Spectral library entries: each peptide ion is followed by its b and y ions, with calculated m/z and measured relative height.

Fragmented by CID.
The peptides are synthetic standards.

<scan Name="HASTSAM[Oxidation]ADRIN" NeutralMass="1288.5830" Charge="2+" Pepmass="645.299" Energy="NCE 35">
<productMz>1081.494 579.272 522.730 209.103 888.352 402.246 588.310 893.415 994.462 1152.531 806.383 735.345 517.273 555.252 296.135 397.183 484.215 702.288 773.325 278.130 403.695 1044.453</productMz>
<RelativeIntensity>10000 9473 3860 3684 2106 1930 1754 1404 1404 1404 1228 877 702 702 526 526 526 526 526 351 351 175</RelativeIntensity>
<ann>"y10" "b11^2+" "b10^2+" "b2" "b9" "y3" "y5" "y8" "y9" "y11" "y7" "y6" "y4" "b6" "b3" "b4" "b5" "b7" "b8" "b6^2+" "y7^2+" "b10"</ann>
</scan>

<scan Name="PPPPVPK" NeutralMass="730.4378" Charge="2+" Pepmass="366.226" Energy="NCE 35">
<productMz>317.700 488.287 537.340 244.166 634.392 269.173 195.113 440.287 147.113 585.340</productMz>
<RelativeIntensity>10000 6899 6699 4299 4099 3401 1400 500 400 300</RelativeIntensity>
<ann>"y6^2+" "b5" "y5" "y2" "y6" "y5^2+" "b2" "y4" "y1" "b6"</ann>
</scan>

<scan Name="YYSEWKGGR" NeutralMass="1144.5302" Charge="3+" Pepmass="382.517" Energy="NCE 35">
<productMz>410.209 491.741 302.172 327.134 289.162 175.119 366.693 543.209 417.257 603.336</productMz>
<RelativeIntensity>10000 4900 2100 1100 700 200 200 200 100 100</RelativeIntensity>
<ann>"y7^2+" "y8^2+" "y5^2+" "b2" "y3" "y1" "y6^2+" "b4" "y4" "y5"</ann>
</scan>

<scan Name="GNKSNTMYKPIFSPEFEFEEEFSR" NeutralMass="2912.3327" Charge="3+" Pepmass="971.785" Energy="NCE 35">
<productMz>945.433 723.315 1445.622 943.416 1219.527 1072.458 1264.078 1009.481 796.347 896.393 1024.488 1532.654 896.907 667.305 1156.533 734.866 1468.725 921.448 733.330 1679.722 538.262 1059.504 1091.012 1234.625 766.831 840.365 1381.693 847.914 985.969 1188.546 409.219 602.289 691.350 1253.068 1348.569 1371.641 1889.859 783.393 1124.025 1207.057 1326.602 501.242 387.199 610.267 674.788 1428.663 334.156 472.211 512.748 561.274 617.816 1121.541 1370.118 367.169 536.733</productMz>
<RelativeIntensity>10000 7671 7124 6577 4658 4109 3835 3562 3425 3425 3425 3289 3152 2603 2329 2192 2192 2054 1781 1781 1506 1506 1506 1506 1370 1370 1370 1233 1233 1233 1096 1096 1096 959 959 959 822 685 685 685 685 548 411 411 411 411 274 274 274 274 274 274 274 137 137</RelativeIntensity>
<ann>"y15^2+" "y11^2+" "y11" "y7" "y9" "y8" "y20^2+" "y16^2+" "y6" "b8" "b9" "y12" "y14^2+" "y5" "y18^2+" "b13^2+" "b13" "b16^2+" "b7" "y13" "y4" "b18^2+" "y17^2+" "b11" "y12^2+" "y13^2+" "b12" "b15^2+" "b17^2+" "b20^2+" "y3" "b6" "b12^2+" "b21^2+" "y10" "y22^2+" "y15" "b14^2+" "b19^2+" "y19^2+" "b22^2+" "b5" "b4" "y9^2+" "y10^2+" "y23^2+" "y5^2+" "y7^2+" "b9^2+" "b10^2+" "b11^2+" "b10" "b23^2+" "b7^2+" "y8^2+"</ann>
</scan>

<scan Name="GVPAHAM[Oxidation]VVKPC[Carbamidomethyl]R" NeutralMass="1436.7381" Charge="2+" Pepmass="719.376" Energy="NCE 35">
<productMz>641.331 432.202 560.297 878.455 976.507 557.286 1006.550 659.366 905.470 680.318 462.246 533.283 758.434 779.387 1113.566 1184.603</productMz>
<RelativeIntensity>10000 2000 1000 900 900 800 800 700 600 400 300 300 300 300 300 200</RelativeIntensity>
<ann>"y11^2+" "y3" "y4" "b9" "y8" "y9^2+" "b10" "y5" "y7" "b7" "b5" "b6" "y6" "b8" "y9" "y10"</ann>
</scan>

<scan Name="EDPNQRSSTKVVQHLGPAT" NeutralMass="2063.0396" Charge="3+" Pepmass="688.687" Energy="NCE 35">
<productMz>860.442 803.900 888.953 671.341 861.966 921.515 804.944 822.447 621.807 595.320 972.998 1015.444 740.332 458.261 735.371 914.396 288.155 345.177 575.833 827.364 525.309 619.349 662.865 414.186 723.378 572.273 584.231 740.915 1049.610 370.670 456.173 1143.539 362.193 508.226 298.164 342.130 411.727 1150.658 1237.690 461.261 910.492</productMz>
<RelativeIntensity>10000 8799 8198 7202 3401 2700 2300 2300 2000 1801 1700 1700 1300 1200 1200 1200 1100 1000 1000 1000 900 800 800 700 700 600 600 600 600 500 400 400 300 300 200 200 200 200 200 100 100</RelativeIntensity>
<ann>"b15^2+" "b14^2+" "b16^2+" "b12^2+" "y16^2+" "y9" "y15^2+" "y8" "b11^2+" "y6" "b18^2+" "b9" "b6" "y5" "b13^2+" "b8" "y3" "y4" "y11^2+" "b7" "y10^2+" "y12^2+" "y13^2+" "b7^2+" "y7" "b10^2+" "b5" "y14^2+" "y10" "b6^2+" "b4" "b10" "y7^2+" "b9^2+" "y6^2+" "b3" "y8^2+" "y11" "y12" "y9^2+" "y17^2+"</ann>
</scan>

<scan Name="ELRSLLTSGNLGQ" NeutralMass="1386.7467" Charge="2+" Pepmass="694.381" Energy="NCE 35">
<productMz>676.326 712.435 1184.663 813.483 1241.685 575.278 592.835 789.410 599.351 900.515 1071.579 621.346 989.526 488.246 317.182 399.235 957.536 204.098 431.225 536.293 629.859 573.317 902.494 1145.627 486.267</productMz>
<RelativeIntensity>10000 5400 3701 2900 2900 2600 2400 2200 2000 2000 1801 1300 1200 1100 900 900 900 600 500 500 500 400 400 400 200</RelativeIntensity>
<ann>"y7" "b6" "b11" "b7" "b12" "y6" "b11^2+" "y8" "b5" "b8" "b10" "b12^2+" "y10" "y5" "y3" "b3" "b9" "y2" "y4" "b10^2+" "y12^2+" "y11^2+" "y9" "y11" "b4"</ann>
</scan>

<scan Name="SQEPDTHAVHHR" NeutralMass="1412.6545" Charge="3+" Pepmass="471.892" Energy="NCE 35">
<productMz>599.789 535.268 429.228 216.098 345.140 486.742 557.220 442.193 449.237 620.279 433.686 310.175 312.178 548.305 619.342 175.119</productMz>
<RelativeIntensity>10000 9399 2500 2300 1700 500 500 400 400 400 300 200 200 200 200 100</RelativeIntensity>
<ann>"y10^2+" "y9^2+" "y7^2+" "b2" "b3" "y8^2+" "b5" "b4" "y3" "b11^2+" "b8^2+" "y5^2+" "y2" "y4" "y5" "y1"</ann>
</scan>

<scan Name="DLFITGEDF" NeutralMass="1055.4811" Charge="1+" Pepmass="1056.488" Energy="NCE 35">
<productMz>891.409 776.383 568.225 828.377 681.309 590.318 489.271 647.340 376.187 941.461 467.177 410.156</productMz>
<RelativeIntensity>10000 6001 4800 3899 2600 2300 1300 1300 700 600 200 100</RelativeIntensity>
<ann>"b8" "b7" "y5" "y7" "y6" "b5" "b4" "b6" "b3" "y8" "y4" "y3"</ann>
</scan>

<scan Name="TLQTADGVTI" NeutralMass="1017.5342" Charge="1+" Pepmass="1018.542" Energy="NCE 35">
<productMz>786.399 887.447 630.309 676.351 804.410 687.331 444.245 515.282 575.304 343.198</productMz>
<RelativeIntensity>10000 3999 800 600 600 500 300 300 300 100</RelativeIntensity>
<ann>"b8" "b9" "b6" "y7" "y8" "b7" "b4" "b5" "y6" "b3"</ann>
</scan>

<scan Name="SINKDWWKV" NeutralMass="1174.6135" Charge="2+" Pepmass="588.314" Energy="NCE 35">
<productMz>930.447 488.256 975.505 558.288 618.340 529.775 744.367 733.367 246.181 861.462 201.123 315.166 432.261 544.798 443.261 372.687 1058.542 431.235 465.727 367.187</productMz>
<RelativeIntensity>10000 6099 4399 4099 3201 2700 2700 2600 2300 1400 1200 1200 1200 1100 800 500 400 200 200 100</RelativeIntensity>
<ann>"b7" "y7^2+" "y7" "b5" "y4" "b8^2+" "b6" "y5" "y2" "y6" "b2" "b3" "y3" "y8^2+" "b4" "b6^2+" "b8" "y6^2+" "b7^2+" "y5^2+"</ann>
</scan>

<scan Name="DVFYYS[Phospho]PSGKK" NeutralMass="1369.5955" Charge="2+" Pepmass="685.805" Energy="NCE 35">
<productMz>578.757 516.314 628.292 846.376 362.171 1009.439 1156.507 525.234 215.103 423.691 505.223 419.261 275.208 332.229 1224.497 258.661 612.752 1096.402</productMz>
<RelativeIntensity>10000 3201 3201 3201 2100 2100 1200 1100 600 600 600 500 300 300 300 200 200 100</RelativeIntensity>
<ann>"y9^2+" "y5" "y10^2+" "y7" "b3" "y8" "y9" "b4" "b2" "y7^2+" "y8^2+" "y4" "y2" "y3" "b10" "y5^2+" "b10^2+" "b9"</ann>
</scan>

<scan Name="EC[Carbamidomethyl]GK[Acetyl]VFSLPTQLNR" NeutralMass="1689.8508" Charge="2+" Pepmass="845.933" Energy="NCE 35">
<productMz>728.405 1075.589 928.521 963.460 1174.658 1060.513 616.276 631.352 763.344 402.246 781.411 530.305 701.396 841.489 1516.746 517.208 538.298 1401.785 1402.703 289.162 482.234 672.885 1289.620 290.081 347.102 464.764 530.760 1161.561 1344.763</productMz>
<RelativeIntensity>10000 3899 3000 2200 1600 1500 1300 1000 800 600 500 400 400 400 400 300 300 300 300 200 200 200 200 100 100 100 100 100 100</RelativeIntensity>
<ann>"y6" "y9" "y8" "b8" "y10" "b9" "b5" "y5" "b6" "y3" "y13^2+" "y4" "y12^2+" "y7" "b13" "b4" "y9^2+" "y12" "b12" "y2" "b8^2+" "y11^2+" "b11" "b2" "b3" "y8^2+" "b9^2+" "b10" "y11"</ann>
</scan>

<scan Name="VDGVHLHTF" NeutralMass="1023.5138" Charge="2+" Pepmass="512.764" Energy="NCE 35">
<productMz>405.716 430.225 654.336 463.230 758.394 267.134 810.426 272.124 404.193 327.672 215.103 621.336 859.442 166.086 371.193 379.701 925.453 517.277 753.404 254.629 377.206</productMz>
<RelativeIntensity>10000 8301 4299 3501 3401 2700 1600 1300 1200 1100 1000 1000 1000 900 900 800 600 400 300 200 200</RelativeIntensity>
<ann>"y7^2+" "b8^2+" "y5" "y8^2+" "b7" "y2" "y7" "b3" "y3" "y5^2+" "b2" "b6" "b8" "y1" "b4" "b7^2+" "y8" "y4" "y6" "b5^2+" "y6^2+"</ann>
</scan>